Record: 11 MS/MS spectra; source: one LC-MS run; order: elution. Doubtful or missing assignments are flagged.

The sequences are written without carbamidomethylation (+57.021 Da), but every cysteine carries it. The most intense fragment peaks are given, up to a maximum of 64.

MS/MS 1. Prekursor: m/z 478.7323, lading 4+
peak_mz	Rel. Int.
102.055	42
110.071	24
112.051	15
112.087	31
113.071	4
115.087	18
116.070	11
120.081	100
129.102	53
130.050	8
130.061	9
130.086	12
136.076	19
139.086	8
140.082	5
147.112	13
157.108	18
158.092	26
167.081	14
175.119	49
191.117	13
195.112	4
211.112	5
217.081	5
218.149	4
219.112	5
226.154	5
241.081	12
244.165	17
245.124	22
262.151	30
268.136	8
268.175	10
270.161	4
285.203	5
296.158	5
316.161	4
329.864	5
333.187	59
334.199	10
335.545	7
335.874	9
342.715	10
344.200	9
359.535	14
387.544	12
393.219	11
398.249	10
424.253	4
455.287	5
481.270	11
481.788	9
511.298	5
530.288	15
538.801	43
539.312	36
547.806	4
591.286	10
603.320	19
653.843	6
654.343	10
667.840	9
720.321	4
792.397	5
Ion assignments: 175.119 -> y1 +R | 262.151 -> y2 +S | 333.187 -> y3 +A | 285.203 -> b2 +RK | 511.298 -> b4 +PE | 334.199 -> b5++ +R | 398.249 -> b6++ +K | 157.108 -> y1-H2O | 158.092 -> y1-NH3 | 245.124 -> y2-NH3 | 316.161 -> y3-NH3 | 591.286 -> y5-H2O | 268.175 -> b2-NH3 | 538.801 -> b9-H3PO4++ | 603.320 -> b10-H3PO4++ | 667.840 -> b11-H3PO4++ | 191.117 -> internal FA-CO | 219.112 -> internal FA | 226.154 -> internal KP | 102.055 -> immonium E | 112.087 -> immonium R-NH3 | 120.081 -> immonium F
Rank 1: RKPERKPS(+79.97)DEEFASR 99%
Modifications: phosphorylation on S8 | Bond coverage: 7 of 14 | From protein: Rho guanine nucleotide exchange factor 7 (ARHGEF7, Q14155) | Taxon: Homo sapiens | Precursor neutral mass: 1910.900 Da

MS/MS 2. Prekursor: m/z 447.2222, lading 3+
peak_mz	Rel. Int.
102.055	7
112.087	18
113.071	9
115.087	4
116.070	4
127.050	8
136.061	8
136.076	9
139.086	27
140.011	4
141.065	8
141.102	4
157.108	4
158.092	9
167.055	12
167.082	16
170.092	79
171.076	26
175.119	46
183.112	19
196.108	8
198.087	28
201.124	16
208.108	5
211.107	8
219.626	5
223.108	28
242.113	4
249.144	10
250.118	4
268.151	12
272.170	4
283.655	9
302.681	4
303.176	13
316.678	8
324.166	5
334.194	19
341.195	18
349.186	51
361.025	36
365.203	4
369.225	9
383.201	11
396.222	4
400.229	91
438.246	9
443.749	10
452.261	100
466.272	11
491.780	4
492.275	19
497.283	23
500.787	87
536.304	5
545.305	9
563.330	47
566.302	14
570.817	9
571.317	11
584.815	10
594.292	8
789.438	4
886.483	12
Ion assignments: 175.119 -> y1 +R | 272.170 -> y2 +P | 369.225 -> y3 +P | 466.272 -> y4 +P | 563.330 -> y5 +P | 452.261 -> y8++ +PSR | 500.787 -> y9++ +P | 334.194 -> y9+++ | 536.304 -> y10++ +A | 157.108 -> y1-H2O | 158.092 -> y1-NH3 | 789.438 -> y7-NH3 | 886.483 -> y8-NH3 | 443.749 -> y8-NH3++ | 491.780 -> y9-H2O++ | 492.275 -> y9-NH3++ | 570.817 -> y11-H3PO4++ | 171.076 -> b2-H3PO4 | 242.113 -> b3-H3PO4 | 341.195 -> internal PSR | 438.246 -> internal PPSR | 112.087 -> immonium R-NH3 | 571.317 -> y11-H3PO4++ iso1
Rank 1: TS(+79.97)APPSRPPPPR 98%
Modifications: phosphorylation on S2 | Bond coverage: 8 of 11 | From protein: Bridging integrator 2 (BIN2, Q9UBW5) | Taxon: Homo sapiens | Precursor neutral mass: 1338.645 Da

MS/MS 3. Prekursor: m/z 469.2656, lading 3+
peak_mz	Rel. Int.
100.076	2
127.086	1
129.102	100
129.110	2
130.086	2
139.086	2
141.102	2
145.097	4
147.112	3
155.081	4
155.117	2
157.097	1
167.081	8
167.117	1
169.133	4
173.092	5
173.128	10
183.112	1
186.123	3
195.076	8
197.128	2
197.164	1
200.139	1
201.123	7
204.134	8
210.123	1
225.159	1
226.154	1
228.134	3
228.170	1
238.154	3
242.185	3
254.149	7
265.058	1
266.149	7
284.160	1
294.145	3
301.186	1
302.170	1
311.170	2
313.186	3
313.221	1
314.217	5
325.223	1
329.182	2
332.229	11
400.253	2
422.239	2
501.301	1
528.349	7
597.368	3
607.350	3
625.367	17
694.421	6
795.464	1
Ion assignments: 147.112 -> y1 +K | 204.134 -> y2 +G | 332.229 -> y3 +K | 528.349 -> y5 +PV | 242.185 -> b2 +LK | 313.221 -> b3 +A | 129.102 -> y1-H2O | 130.086 -> y1-NH3 | 186.123 -> y2-H2O | 314.217 -> y3-H2O | 795.464 -> y8-H3PO4 | 225.159 -> b2-NH3
Rank 1: LKATVTPS(+79.97)PVKGK 95%
Modifications: phosphorylation on S8 | Bond coverage: 6 of 12 | From protein: Nuclear ubiquitous casein and cyclin-dependent kinase substrate 1 (NUCKS1, Q9H1E3) | Taxon: Homo sapiens | Precursor neutral mass: 1404.775 Da

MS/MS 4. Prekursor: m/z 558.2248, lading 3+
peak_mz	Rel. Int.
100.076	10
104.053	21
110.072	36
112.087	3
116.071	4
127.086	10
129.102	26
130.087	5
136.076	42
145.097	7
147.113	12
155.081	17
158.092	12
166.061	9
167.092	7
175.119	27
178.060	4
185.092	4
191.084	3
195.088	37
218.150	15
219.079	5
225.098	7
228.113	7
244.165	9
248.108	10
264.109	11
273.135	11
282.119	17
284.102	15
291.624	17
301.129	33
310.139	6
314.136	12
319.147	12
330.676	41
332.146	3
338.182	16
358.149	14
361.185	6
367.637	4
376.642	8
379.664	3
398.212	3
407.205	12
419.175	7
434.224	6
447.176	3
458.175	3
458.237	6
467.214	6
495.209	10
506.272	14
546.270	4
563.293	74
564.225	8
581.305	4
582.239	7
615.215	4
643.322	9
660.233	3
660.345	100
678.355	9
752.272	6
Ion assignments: 175.119 -> y1 +R | 338.182 -> y2 +Y | 379.664 -> y6++ | 301.129 -> b2 +YH | 358.149 -> b3 +G | 495.209 -> b4 +H | 248.108 -> b4++ | 582.239 -> b5 +S | 291.624 -> b5++ | 458.175 -> b8++ +MSD | 158.092 -> y1-NH3 | 407.205 -> y3-H3PO4 | 506.272 -> y4-H3PO4 | 563.293 -> y5-H3PO4 | 660.345 -> y6-H3PO4 | 330.676 -> y6-H3PO4++ | 564.225 -> b5-H2O | 273.135 -> a2 | 467.214 -> a4 | 127.086 -> internal PG-CO | 155.081 -> internal PG | 167.092 -> internal HG-CO | 191.084 -> internal SM-CO | 195.088 -> internal HG | 219.079 -> internal SM | 225.098 -> internal HS | 264.109 -> internal GHS-H2O | 282.119 -> internal GHS | 332.146 -> internal HGH | 419.175 -> internal HGHS | 104.053 -> immonium M | 110.072 -> immonium H | 112.087 -> immonium R-NH3 | 136.076 -> immonium Y
Rank 1: YHGHSMSDPGVS(+79.97)YR 99%
Modifications: phosphorylation on S12 | Bond coverage: 7 of 13 | Precursor neutral mass: 1671.653 Da

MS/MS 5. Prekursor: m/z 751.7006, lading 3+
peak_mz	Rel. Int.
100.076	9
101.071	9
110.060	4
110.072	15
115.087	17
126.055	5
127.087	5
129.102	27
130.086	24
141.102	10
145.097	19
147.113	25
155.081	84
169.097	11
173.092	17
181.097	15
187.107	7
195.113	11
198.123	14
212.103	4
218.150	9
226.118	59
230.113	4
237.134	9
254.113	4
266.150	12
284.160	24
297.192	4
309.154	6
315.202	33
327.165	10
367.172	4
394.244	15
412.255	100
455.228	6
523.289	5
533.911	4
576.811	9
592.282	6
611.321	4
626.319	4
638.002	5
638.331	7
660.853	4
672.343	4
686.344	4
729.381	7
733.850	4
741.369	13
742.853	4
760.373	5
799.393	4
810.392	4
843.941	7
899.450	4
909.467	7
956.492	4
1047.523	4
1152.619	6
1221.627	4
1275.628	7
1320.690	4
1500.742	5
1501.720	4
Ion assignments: 147.113 -> y1 +K | 218.150 -> y2 +A | 315.202 -> y3 +P | 412.255 -> y4 +P | 1152.619 -> y10 | 576.811 -> y10++ | 173.092 -> b2 +AT | 129.102 -> y1-H2O | 130.086 -> y1-NH3 | 297.192 -> y3-H2O | 394.244 -> y4-H2O | 523.289 -> y5-H2O | 611.321 -> y11-H3PO4++ | 660.853 -> y12-H3PO4++ | 729.381 -> y13-H3PO4++ | 843.941 -> y15-H3PO4++ | 956.492 -> y17-H3PO4++ | 155.081 -> b2-H2O | 226.118 -> b3-H2O | 145.097 -> a2 | 141.102 -> internal AP-CO | 169.097 -> internal AP | 195.113 -> internal PP | 212.103 -> internal QT-H2O | 230.113 -> internal QT | 237.134 -> internal HV | 266.150 -> internal PPA | 309.154 -> internal PQT-H2O | 327.165 -> internal PQT | 367.172 -> internal TQH | 592.282 -> internal PQTQH | 741.369 -> internal PMRQVE | 101.071 -> immonium Q | 110.072 -> immonium H
Rank 1: ATAPQTQHVS(+79.97)PMRQVEPPAK 99%
Modifications: phosphorylation on S10 | Bond coverage: 6 of 19 | From protein: Elongation factor 1-delta (EEF1D, P29692) | Taxon: Homo sapiens | Precursor neutral mass: 2252.080 Da

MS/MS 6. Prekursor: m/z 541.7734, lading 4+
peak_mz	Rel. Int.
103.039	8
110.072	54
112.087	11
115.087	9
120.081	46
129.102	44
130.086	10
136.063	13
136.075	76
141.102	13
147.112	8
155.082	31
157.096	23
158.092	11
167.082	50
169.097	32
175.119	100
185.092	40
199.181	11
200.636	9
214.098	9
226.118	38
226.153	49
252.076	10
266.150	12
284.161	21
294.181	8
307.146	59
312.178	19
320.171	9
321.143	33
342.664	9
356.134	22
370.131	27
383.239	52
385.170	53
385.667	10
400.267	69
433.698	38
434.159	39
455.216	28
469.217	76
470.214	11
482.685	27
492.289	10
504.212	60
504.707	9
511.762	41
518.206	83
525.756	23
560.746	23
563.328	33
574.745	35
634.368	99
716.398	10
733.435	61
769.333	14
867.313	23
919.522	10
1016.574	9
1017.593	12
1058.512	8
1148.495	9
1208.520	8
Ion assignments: 175.119 -> y1 +R | 400.267 -> y3 +PK | 200.636 -> y3++ | 563.328 -> y4 +Y | 634.368 -> y5 +A | 733.435 -> y6 +V | 1016.574 -> y9 +PSV | 320.171 -> b2 +RY | 370.131 -> b5++ +S(+79.97)DH | 867.313 -> b7 +AG | 434.159 -> b7++ | 482.685 -> b8++ +P | 518.206 -> b9++ +A | 1148.495 -> b10 +I | 574.745 -> b10++ | 158.092 -> y1-NH3 | 383.239 -> y3-NH3 | 716.398 -> y6-NH3 | 504.212 -> b4-H3PO4 | 321.143 -> b5-H3PO4++ | 769.333 -> b7-H3PO4 | 385.170 -> b7-H3PO4++ | 433.698 -> b8-H3PO4++ | 469.217 -> b9-H3PO4++ | 525.756 -> b10-H3PO4++ | 141.102 -> internal PA-CO | 155.082 -> internal GP | 157.096 -> internal PS-CO | 167.082 -> internal PS-H2O | 169.097 -> internal PA | 185.092 -> internal PS | 226.118 -> internal AGP | 226.153 -> internal PK | 266.150 -> internal PSV-H2O | 284.161 -> internal PSV | 110.072 -> immonium H | 112.087 -> immonium R-NH3 | 136.075 -> immonium Y
Rank 1: RYS(+79.97)DHAGPAIPSVVAYPKR 99%
Modifications: phosphorylation on S3 | Bond coverage: 11 of 18 | From protein: MAP/microtubule affinity-regulating kinase 3 (MARK3, P27448) | Taxon: Homo sapiens | Precursor neutral mass: 2163.064 Da

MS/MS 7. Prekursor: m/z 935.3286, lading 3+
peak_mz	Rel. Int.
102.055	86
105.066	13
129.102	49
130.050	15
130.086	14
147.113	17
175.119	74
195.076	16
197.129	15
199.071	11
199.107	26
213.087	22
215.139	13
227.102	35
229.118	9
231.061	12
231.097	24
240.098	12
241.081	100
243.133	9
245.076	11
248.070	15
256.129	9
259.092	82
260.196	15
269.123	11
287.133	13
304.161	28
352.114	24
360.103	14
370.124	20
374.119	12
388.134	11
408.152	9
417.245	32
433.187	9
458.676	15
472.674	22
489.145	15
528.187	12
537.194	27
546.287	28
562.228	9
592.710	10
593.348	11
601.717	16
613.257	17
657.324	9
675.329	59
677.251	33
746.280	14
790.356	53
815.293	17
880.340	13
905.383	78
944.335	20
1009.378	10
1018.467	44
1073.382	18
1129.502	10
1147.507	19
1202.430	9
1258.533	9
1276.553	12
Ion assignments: 175.119 -> y1 +R | 259.092 -> b2 +EE | 388.134 -> b3 +E | 241.081 -> b2-H2O | 370.124 -> b3-H2O | 102.055 -> a1 | 231.097 -> a2 | 374.119 -> internal EDE
Rank 1: EEEEEEEGSIM(+15.99)NGS(+79.97)T(+79.97)AEDEEQTR 20%; EEEEEEEGSIM(+15.99)NGST(+79.97)AEDEEQT(+79.97)R 10%; EEEEEEEGS(+79.97)IM(+15.99)NGST(+79.97)AEDEEQTR 10%; EEEEEEEGSIM(+15.99)NGS(+79.97)TAEDEEQT(+79.97)R 5%
Localization is not certain.
Precursor neutral mass: 2802.964 Da

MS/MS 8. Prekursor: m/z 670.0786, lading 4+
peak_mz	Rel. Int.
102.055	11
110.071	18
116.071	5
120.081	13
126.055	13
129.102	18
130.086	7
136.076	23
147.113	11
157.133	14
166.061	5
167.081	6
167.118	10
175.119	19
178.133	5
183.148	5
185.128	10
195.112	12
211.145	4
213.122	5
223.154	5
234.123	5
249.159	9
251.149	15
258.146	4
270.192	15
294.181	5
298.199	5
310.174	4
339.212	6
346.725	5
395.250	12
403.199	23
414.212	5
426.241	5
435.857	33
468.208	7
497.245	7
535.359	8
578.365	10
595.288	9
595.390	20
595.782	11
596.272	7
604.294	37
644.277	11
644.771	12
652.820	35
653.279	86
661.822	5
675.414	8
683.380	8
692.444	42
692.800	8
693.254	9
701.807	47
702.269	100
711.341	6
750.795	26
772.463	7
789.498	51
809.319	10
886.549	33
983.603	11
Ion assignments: 175.119 -> y1 +R | 595.390 -> y5 | 298.199 -> y5++ | 692.444 -> y6 +P | 346.725 -> y6++ | 789.498 -> y7 +P | 395.250 -> y7++ | 886.549 -> y8 +P | 983.603 -> y9 +P | 270.192 -> b2 +RL | 702.269 -> b11++ | 750.795 -> b12++ +P | 578.365 -> y5-NH3 | 675.414 -> y6-NH3 | 772.463 -> y7-NH3 | 339.212 -> b3-H3PO4 | 426.241 -> b4-H3PO4 | 809.319 -> b7-H3PO4 | 653.279 -> b11-H3PO4++ | 701.807 -> b12-H3PO4++ | 167.118 -> internal PP-CO | 183.148 -> internal PL-CO | 195.112 -> internal PP | 211.145 -> internal PL | 497.245 -> internal PQRD | 102.055 -> immonium E
Rank 1: RLS(+79.97)SSES(+79.97)PQRDPPPPPPPPPLLR 40%; RLSS(+79.97)SES(+79.97)PQRDPPPPPPPPPLLR 20%; RLSSS(+79.97)ES(+79.97)PQRDPPPPPPPPPLLR 15%; RLS(+79.97)SS(+79.97)ESPQRDPPPPPPPPPLLR 10%
Localization is not certain.
From protein: Testis-specific Y-encoded-like protein 2 (TSPYL2, Q9H2G4) | Taxon: Homo sapiens | Precursor neutral mass: 2676.285 Da

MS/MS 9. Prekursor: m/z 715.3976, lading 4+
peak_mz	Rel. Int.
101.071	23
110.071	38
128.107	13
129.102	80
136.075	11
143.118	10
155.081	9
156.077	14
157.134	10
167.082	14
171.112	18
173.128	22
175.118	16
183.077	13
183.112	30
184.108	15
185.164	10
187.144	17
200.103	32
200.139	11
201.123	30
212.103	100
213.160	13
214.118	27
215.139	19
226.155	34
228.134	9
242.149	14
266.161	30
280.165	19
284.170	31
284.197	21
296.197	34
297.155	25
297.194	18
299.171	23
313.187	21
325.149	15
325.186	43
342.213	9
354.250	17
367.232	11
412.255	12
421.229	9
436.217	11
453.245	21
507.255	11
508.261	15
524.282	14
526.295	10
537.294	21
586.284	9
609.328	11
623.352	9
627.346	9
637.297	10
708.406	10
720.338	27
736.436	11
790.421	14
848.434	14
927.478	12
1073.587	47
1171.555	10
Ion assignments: 284.170 -> y2 +HK | 421.229 -> y3 +H | 508.261 -> y4 +S | 637.297 -> y5 +E | 1171.555 -> y9 | 586.284 -> y9++ | 201.123 -> b2 +VT | 627.346 -> b7 | 129.102 -> y1-H2O | 266.161 -> y2-H2O | 720.338 -> y6-H3PO4 | 848.434 -> y7-H3PO4 | 1073.587 -> y9-H3PO4 | 537.294 -> y9-H3PO4++ | 183.112 -> b2-H2O | 296.197 -> b3-H2O | 367.232 -> b4-H2O | 609.328 -> b7-H2O | 708.406 -> b8-H2O | 173.128 -> a2 | 214.118 -> internal GGV | 284.197 -> internal AVL | 299.171 -> internal QAV | 313.187 -> internal IAQ | 325.186 -> internal LPN | 354.250 -> internal PKK | 412.255 -> internal IQAV | 453.245 -> internal PNIQ | 524.282 -> internal PNIQA | 623.352 -> internal PNIQAV | 101.071 -> immonium Q | 110.071 -> immonium H
Rank 1: VTIAQGGVLPNIQAVLLPKKT(+79.97)ESHHK 90%
Modifications: phosphorylation on T21 | Bond coverage: 7 of 25 | Precursor neutral mass: 2857.561 Da

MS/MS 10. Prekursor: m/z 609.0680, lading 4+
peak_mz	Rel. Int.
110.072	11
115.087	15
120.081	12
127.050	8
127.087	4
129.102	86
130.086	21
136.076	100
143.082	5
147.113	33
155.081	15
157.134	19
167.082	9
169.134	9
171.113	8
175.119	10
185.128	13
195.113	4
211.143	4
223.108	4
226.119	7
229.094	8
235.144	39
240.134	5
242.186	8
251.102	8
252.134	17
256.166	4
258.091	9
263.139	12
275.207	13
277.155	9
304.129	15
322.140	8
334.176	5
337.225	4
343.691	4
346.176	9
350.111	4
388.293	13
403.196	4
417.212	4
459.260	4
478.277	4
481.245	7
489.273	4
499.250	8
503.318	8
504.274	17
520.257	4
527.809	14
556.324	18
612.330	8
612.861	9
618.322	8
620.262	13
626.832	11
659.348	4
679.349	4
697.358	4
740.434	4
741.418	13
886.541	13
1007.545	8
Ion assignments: 147.113 -> y1 +K | 275.207 -> y2 +K | 388.293 -> y3 +I | 503.318 -> y4 +D | 211.143 -> y5+++ +K | 886.541 -> y8 +PSA | 263.139 -> b2 +YV | 334.176 -> b3 +A | 697.358 -> b6 +SYL | 129.102 -> y1-H2O | 130.086 -> y1-NH3 | 478.277 -> y9-H3PO4++ | 403.196 -> b4-H2O | 679.349 -> b6-H2O | 235.144 -> a2 | 229.094 -> internal GGN | 256.166 -> internal LAA | 304.129 -> internal ASY-H2O | 322.140 -> internal ASY | 499.250 -> internal PSAKD | 136.076 -> immonium Y
Rank 1: YVASYLLAALGGNSS(+79.97)PSAKDIKK 80%; YVASYLLAALGGNS(+79.97)SPSAKDIKK 5%
Localization is not certain.
From protein: Large ribosomal subunit protein P2 (RPLP2, P05387) | Taxon: Homo sapiens | Precursor neutral mass: 2432.243 Da

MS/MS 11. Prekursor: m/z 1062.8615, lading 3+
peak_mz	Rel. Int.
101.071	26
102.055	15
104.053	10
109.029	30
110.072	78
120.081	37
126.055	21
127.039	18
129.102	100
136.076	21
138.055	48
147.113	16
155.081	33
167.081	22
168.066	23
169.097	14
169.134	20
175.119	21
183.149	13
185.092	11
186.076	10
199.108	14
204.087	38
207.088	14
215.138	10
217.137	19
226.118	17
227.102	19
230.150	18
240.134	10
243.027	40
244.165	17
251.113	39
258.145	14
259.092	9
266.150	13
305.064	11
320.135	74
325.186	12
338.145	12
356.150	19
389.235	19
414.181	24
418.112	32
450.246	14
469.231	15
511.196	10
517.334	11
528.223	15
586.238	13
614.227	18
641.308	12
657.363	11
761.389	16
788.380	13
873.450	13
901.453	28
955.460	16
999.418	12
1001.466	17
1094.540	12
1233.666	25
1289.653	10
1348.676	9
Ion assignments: 147.113 -> y1 +K | 389.235 -> y3 +LE | 517.334 -> y4 +K | 1233.666 -> y10 | 1348.676 -> y11 +D | 251.113 -> b2 +(+42.01)-AH | 418.112 -> b3 +S(+79.97) | 614.227 -> b5 +PV | 999.418 -> b9 | 129.102 -> y1-H2O | 258.145 -> y2-H2O | 320.135 -> b3-H3PO4 | 788.380 -> b8-H3PO4 | 901.453 -> b9-H3PO4 | 586.238 -> a5 | 325.186 -> internal PVQ | 414.181 -> internal PGMQ | 528.223 -> internal PGMQN | 641.308 -> internal PGMQNL | 101.071 -> immonium Q | 102.055 -> immonium E | 104.053 -> immonium M | 110.072 -> immonium H | 120.081 -> immonium F
Rank 1: (+42.01)-AHS(+79.97)PVQSGLPGMQNLKADPEELFTKLEK 80%; (+42.01)-AHSPVQS(+79.97)GLPGMQNLKADPEELFTKLEK 5%
Localization is not certain.
From protein: Isoform A of Serine/threonine-protein kinase 24 (STK24, Q9Y6E0-2) | Taxon: Homo sapiens | Precursor neutral mass: 3185.563 Da

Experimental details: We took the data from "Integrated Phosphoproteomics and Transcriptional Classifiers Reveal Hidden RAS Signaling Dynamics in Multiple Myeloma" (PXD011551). The biological source of the sample is Homo sapiens. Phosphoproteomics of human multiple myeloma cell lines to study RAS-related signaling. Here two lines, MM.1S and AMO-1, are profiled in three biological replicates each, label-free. Sample details: health: multiple myeloma; strain: MM.1S; extract: phosphopeptide enrichment (Fe3+-IMAC). Digestion of the proteins employed trypsin. Which instrument and fragmentation? Q Exactive Plus and HCD.